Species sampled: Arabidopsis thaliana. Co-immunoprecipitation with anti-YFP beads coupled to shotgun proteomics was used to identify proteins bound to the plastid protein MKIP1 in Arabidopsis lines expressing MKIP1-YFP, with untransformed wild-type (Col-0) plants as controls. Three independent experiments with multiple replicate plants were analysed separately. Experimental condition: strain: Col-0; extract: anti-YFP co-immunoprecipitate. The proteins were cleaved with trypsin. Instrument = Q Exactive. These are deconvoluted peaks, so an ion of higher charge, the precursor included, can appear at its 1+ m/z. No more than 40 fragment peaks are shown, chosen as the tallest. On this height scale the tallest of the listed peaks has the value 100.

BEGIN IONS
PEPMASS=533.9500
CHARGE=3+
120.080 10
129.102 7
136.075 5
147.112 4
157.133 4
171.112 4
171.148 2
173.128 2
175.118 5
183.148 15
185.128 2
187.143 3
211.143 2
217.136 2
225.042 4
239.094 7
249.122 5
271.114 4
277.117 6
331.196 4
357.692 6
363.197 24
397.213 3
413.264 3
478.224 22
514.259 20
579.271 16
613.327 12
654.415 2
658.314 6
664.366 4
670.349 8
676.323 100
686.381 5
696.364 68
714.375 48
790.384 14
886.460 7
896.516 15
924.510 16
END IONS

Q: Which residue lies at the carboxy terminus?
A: Arginine (R).

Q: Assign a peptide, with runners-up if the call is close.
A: RIEDVTPIPTDSTR [very high, 99%]

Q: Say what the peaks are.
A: 175.118: y1+; 183.148: int(PI-CO); 211.143: int(PI); 249.122: b4-NH3++; 357.692: b6++; 363.197: y3+; 397.213: b7-H2O++; 478.224: y4+; 514.259: b4+; 579.271: y5+; 613.327: b5+; 658.314: y6-H2O+; 676.323: y6+; 686.381: a6+; 696.364: b6-H2O+; 714.375: b6+; 886.460: y8+; 896.516: a8+; 924.510: b8+